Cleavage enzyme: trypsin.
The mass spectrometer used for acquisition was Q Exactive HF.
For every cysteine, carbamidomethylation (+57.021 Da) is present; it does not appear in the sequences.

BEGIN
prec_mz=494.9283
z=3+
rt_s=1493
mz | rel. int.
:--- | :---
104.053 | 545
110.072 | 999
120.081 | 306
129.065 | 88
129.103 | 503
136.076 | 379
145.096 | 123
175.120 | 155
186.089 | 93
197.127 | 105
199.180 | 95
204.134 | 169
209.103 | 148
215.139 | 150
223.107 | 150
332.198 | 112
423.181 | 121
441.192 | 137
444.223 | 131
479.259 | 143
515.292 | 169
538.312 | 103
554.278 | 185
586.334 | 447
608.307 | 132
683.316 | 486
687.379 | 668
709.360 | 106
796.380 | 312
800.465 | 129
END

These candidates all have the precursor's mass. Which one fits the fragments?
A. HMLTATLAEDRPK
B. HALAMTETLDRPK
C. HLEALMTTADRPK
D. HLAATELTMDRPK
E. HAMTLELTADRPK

E
Number of matched b and y ions: 2 for A, 2 for B, 3 for C, 1 for D and 8 for E.

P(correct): 99%
Peak identities:
m/z 110.07: immonium H
m/z 687.38: y6
m/z 104.05: immonium M
m/z 129.10: y1-H2O
m/z 683.32: b6
m/z 586.33: y5
m/z 554.28: b5
m/z 515.29: y4
m/z 215.14: int. TL
m/z 209.10: b2
m/z 441.19: b4
m/z 444.22: int. TADR
m/z 800.47: y7
m/z 423.18: b4-H2O
m/z 197.13: int. TL-H2O